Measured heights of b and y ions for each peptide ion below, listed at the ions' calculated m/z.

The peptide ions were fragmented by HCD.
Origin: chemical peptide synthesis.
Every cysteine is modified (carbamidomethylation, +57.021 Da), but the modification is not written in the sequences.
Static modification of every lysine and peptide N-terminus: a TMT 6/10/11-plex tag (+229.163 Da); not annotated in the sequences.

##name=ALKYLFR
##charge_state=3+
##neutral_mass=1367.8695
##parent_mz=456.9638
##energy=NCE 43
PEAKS
175.1190 | 100 <y1> / 301.2073 | 33 <b1> / 322.1874 | 13 <y2> / 386.2783 | 94 <b3++> / 414.2914 | 19 <b2> /
435.2714 | 10 <y3> / 467.8099 | 64 <b4++> / 478.3000 | 6 <y5++> / 524.3520 | 16 <b5++> / 534.8420 | 7 <y6++> /
598.3348 | 12 <y4>

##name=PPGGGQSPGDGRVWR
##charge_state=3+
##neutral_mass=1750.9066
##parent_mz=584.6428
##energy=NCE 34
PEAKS
175.1190 | 21 <y1> / 327.2230 | 2 <b1> / 337.1983 | 100 <y5++> / 361.1983 | 4 <y2> / 394.7117 | 3 <y6++> /
460.2667 | 4 <y3> / 471.7488 | 9 <y8++> / 481.2972 | 3 <b3> / 515.2649 | 4 <y9++> / 538.3187 | 9 <b4> /
595.3401 | 11 <b5> / 636.3156 | 2 <y12++> / 646.8309 | 5 <b12++> / 673.3893 | 9 <y5> / 696.3651 | 4 <b13++> /
713.3527 | 25 <y14++> / 723.3987 | 11 <b6> / 789.4047 | 15 <b14++> / 810.4307 | 10 <b7> / 942.4904 | 2 <y8> /
1079.5319 | 16 <b10>

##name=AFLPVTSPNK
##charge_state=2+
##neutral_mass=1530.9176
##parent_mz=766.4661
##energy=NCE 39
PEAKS
301.2073 | 49 <b1> / 376.2757 | 16 <y1> / 448.2757 | 100 <b2> / 486.2898 | 2 <y7++> / 490.3187 | 4 <y2> /
561.3598 | 68 <b3> / 587.3714 | 57 <y3> / 658.4125 | 4 <b4> / 674.4034 | 25 <y4> / 757.4810 | 12 <b5> /
775.4511 | 23 <y5> / 858.5287 | 6 <b6> / 874.5195 | 5 <y6> / 945.5607 | 5 <b7> / 971.5723 | 48 <y7> /
1084.6564 | 5 <y8> / 1231.7247 | 3 <y9>

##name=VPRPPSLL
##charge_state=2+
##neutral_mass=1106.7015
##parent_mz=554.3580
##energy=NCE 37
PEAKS
132.1019 | 5 <y1> / 245.1860 | 12 <y2> / 329.2386 | 83 <b1> / 332.2180 | 12 <y3> / 340.2263 | 2 <b4++> /
388.7527 | 3 <b5++> / 429.2708 | 5 <y4> / 432.2687 | 17 <b6++> / 488.8107 | 16 <b7++> / 526.3235 | 63 <y5> /
582.3925 | 9 <b3> / 682.4246 | 1 <y6> / 779.4774 | 100 <y7> / 863.5300 | 1 <b6>

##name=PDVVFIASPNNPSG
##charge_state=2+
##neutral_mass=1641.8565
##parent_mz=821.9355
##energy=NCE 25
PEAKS
260.1241 | 100 <y3> / 374.1670 | 12 <y4> / 442.2499 | 6 <b2> / 541.3184 | 6 <b3> / 585.2627 | 47 <y6> /
640.3867 | 20 <b4> / 672.2947 | 32 <y7> / 787.4551 | 31 <b5> / 900.5392 | 51 <b6> / 971.5764 | 87 <b7> /
1058.6084 | 85 <b8> / 1269.7041 | 11 <b10> / 1383.7469 | 49 <b11>

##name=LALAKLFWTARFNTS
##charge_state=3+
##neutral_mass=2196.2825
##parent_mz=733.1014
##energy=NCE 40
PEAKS
207.0975 | 11 <y2> / 343.2543 | 94 <b1> / 414.2914 | 100 <b2> / 478.3389 | 79 <b5++> / 527.3754 | 58 <b3> /
534.8809 | 75 <b6++> / 598.4125 | 39 <b4> / 608.4151 | 94 <b7++> / 701.4548 | 29 <b8++> / 751.9786 | 39 <b9++> /
787.4971 | 28 <b10++> / 796.3948 | 22 <y7> / 835.9644 | 23 <y12++> / 892.5065 | 17 <y13++> / 928.0250 | 45 <y14++> /
982.4741 | 33 <y8> / 1129.5425 | 33 <y9> / 1242.6266 | 16 <y10>

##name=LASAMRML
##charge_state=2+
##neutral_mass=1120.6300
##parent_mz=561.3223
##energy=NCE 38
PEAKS
132.1019 | 11 <y1> / 263.1424 | 23 <y2> / 343.2543 | 44 <b1> / 414.2914 | 25 <b2> / 419.2435 | 6 <y3> /
430.2547 | 97 <b6++> / 495.7749 | 14 <b7++> / 501.3234 | 30 <b3> / 550.2840 | 5 <y4> / 572.3605 | 100 <b4> /
621.3211 | 8 <y5> / 703.4010 | 34 <b5> / 708.3531 | 19 <y6> / 779.3903 | 58 <y7>

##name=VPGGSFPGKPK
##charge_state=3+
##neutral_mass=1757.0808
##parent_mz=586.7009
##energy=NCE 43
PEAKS
329.2386 | 100 <b1> / 376.2757 | 13 <y1> / 415.7968 | 3 <y3++> / 426.2914 | 1 <b2> / 444.3076 | 3 <y4++> /
473.3285 | 98 <y2> / 483.3128 | 3 <b3> / 492.8340 | 56 <y5++> / 540.3343 | 4 <b4> / 566.3682 | 8 <y6++> /
609.8842 | 3 <y7++> / 627.3663 | 12 <b5> / 638.3949 | 6 <y8++> / 643.3871 | 5 <b9++> / 666.9056 | 13 <y9++> /
715.4320 | 51 <y10++> / 774.4348 | 6 <b6> / 887.6078 | 6 <y4> / 928.5090 | 2 <b8> / 984.6606 | 23 <y5> /
1131.7290 | 1 <y6> / 1332.8040 | 1 <y9>

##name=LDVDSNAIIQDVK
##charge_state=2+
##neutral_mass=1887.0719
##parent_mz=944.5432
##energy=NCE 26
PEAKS
343.2543 | 18 <b1> / 376.2757 | 41 <y1> / 458.2812 | 45 <b2> / 475.3441 | 100 <y2> / 557.3496 | 15 <b3> /
590.3711 | 16 <y3> / 672.3766 | 63 <b4> / 718.4297 | 25 <y4> / 759.4086 | 6 <b5> / 831.5137 | 24 <y5> /
873.4515 | 10 <b6> / 1015.6349 | 7 <y7> / 1057.5728 | 24 <b8> / 1129.6779 | 4 <y8> / 1170.6567 | 14 <b9> /
1216.7098 | 28 <y9> / 1298.7153 | 6 <b10> / 1331.7368 | 9 <y10> / 1413.7423 | 33 <b11> / 1430.8052 | 12 <y11> /
1512.8107 | 8 <b12> / 1545.8322 | 7 <y12>

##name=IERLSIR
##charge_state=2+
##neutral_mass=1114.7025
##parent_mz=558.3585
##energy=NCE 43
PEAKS
175.1190 | 100 <y1> / 288.2030 | 6 <y2> / 322.7137 | 5 <y5++> / 343.2543 | 17 <b1> / 371.2447 | 3 <b4++> /
375.2350 | 6 <y3> / 387.2350 | 3 <y6++> / 414.7607 | 7 <b5++> / 471.3027 | 10 <b6++> / 472.2969 | 21 <b2> /
488.3191 | 13 <y4> / 628.3979 | 6 <b3> / 644.4202 | 4 <y5> / 741.4821 | 1 <b4> / 773.4628 | 2 <y6> /
828.5141 | 4 <b5>